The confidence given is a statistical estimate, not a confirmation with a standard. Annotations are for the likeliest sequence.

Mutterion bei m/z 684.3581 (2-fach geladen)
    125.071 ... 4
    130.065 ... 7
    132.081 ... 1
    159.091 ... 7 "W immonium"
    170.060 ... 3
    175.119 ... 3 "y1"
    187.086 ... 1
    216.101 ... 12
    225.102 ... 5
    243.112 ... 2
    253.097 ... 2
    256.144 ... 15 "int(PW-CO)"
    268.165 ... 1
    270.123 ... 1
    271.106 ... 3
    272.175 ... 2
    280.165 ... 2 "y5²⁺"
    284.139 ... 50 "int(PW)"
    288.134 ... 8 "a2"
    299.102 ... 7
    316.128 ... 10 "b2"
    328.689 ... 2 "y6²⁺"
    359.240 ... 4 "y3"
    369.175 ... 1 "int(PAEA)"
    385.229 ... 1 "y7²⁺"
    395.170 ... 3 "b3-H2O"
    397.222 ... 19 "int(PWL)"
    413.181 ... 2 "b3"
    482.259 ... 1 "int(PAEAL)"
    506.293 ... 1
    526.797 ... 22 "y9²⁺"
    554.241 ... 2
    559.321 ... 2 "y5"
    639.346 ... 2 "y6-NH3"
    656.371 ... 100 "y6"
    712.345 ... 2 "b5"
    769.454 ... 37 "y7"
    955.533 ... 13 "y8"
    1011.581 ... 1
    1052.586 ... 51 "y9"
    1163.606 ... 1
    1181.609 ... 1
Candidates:
* WEPWLPAEALR | 0.99
Mods: none | Molecular formula: C66H94N16O16 | Calculated monoisotopic mass: 1366.7034 Da | Precursor mass error: -1.3 ppm | Backbone bonds with an ion: 7 of 10 | Source protein: Sphingomyelin phosphodiesterase (SMPD1, P17405) | Position in protein: 351-361 | Species: Homo sapiens | Precursor neutral mass: 1366.702 Da

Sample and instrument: The sample derives from Homo sapiens. Frag. method: HCD.